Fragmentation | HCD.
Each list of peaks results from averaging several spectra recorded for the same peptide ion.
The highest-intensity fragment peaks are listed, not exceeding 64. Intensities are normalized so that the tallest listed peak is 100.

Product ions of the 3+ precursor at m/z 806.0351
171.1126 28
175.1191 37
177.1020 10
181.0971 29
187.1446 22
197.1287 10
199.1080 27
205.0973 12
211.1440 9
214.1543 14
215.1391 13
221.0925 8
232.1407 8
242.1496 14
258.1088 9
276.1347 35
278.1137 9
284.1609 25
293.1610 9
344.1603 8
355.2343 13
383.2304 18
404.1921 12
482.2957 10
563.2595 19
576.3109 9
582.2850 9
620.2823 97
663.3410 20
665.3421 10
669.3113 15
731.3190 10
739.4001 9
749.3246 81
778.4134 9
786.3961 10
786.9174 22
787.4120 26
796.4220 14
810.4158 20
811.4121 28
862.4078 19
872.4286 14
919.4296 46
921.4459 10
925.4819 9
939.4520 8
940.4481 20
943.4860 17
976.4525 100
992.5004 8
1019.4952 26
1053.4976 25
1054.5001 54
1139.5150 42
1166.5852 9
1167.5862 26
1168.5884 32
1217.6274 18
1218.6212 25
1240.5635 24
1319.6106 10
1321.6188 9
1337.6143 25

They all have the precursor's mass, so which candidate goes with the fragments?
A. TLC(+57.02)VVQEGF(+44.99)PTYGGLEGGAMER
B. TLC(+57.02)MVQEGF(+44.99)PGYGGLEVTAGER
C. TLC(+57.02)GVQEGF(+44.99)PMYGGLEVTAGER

A, that is, TLC(+57.02)VVQEGF(+44.99)PTYGGLEGGAMER.

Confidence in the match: 99%
Ion assignments:
| m/z | ion |
|---|---|
| 171.1126 | internal-GL |
| 175.1191 | y1 |
| 181.0971 | internal-PT-H2O |
| 187.1446 | a2 |
| 197.1287 | b2-H2O |
| 199.1080 | internal-PT |
| 215.1391 | b2 |
| 221.0925 | internal-YG |
| 258.1088 | internal-QE |
| 278.1137 | internal-YGG |
| 563.2595 | y5 |
| 620.2823 | y6 |
| 669.3113 | y13 2+ |
| 731.3190 | y7-H2O |
| 749.3246 | y7 |
| 862.4078 | y8 |
| 919.4296 | y9 |
| 976.4525 | y10 |
| 1139.5150 | y11 |
| 1240.5635 | y12 |
| 1319.6106 | y13-H2O |
| 1337.6143 | y13 |